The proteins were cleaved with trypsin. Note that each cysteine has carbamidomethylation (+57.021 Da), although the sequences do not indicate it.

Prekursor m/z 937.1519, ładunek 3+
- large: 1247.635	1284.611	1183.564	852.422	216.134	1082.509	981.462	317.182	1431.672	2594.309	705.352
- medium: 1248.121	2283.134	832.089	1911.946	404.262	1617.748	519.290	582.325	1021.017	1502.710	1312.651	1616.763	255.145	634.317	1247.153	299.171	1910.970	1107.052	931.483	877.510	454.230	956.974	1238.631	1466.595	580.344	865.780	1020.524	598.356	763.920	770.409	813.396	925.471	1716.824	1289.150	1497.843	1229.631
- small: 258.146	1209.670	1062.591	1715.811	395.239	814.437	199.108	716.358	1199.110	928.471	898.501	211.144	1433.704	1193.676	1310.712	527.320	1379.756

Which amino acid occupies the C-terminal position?
The residue is arginine (R).

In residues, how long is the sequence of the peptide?
26 residues long.

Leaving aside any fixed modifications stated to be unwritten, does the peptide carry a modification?
No, nothing to report.

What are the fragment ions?
1284.61 y11; 1183.56 y10; 852.42 y7; 216.13 b2; 1082.51 y9; 981.46 y8; 317.18 b3; 1431.67 y12; 2594.31 y24; 705.35 y6; 2283.13 y21; 1911.95 y17; 404.26 y3; 519.29 y4; 582.33 int. PLAGDK; 1502.71 y13; 1616.76 y14; 634.32 y5; 299.17 b3-H2O; 931.48 precursor-NH3+++; 454.23 int. PLAGD; 1238.63 y23-NH3++; 580.34 b6-H2O; 1020.52 y18++; 598.36 b6; 770.41 b8; 1716.82 y15 13C; 1289.15 y24-NH3++; 1715.81 y15; 199.11 b2-NH3; 898.50 b9; 211.14 int. PL; 1193.68 b12; 527.32 b5

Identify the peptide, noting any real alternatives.
SKTPLAGDKPVVNAFTTTEFADDTKR
Estimated confidence: 0.99
Close rivals: n/a

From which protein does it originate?
Nucleoporin Nup159/Nup146 N-terminal domain-containing protein (SMACR_04904, A0A8S8ZPS7), residues 344 to 369.

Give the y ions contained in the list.
y3, y4, y5, y6, y7, y8, y9, y10, y11, y12, y13, y14, y15, y17, y18, y21 and y24.

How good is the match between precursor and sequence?
Error +1.6 ppm vs. calculated m/z 937.1504.

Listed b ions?
b2, b3, b5, b6, b8, b9 and b12.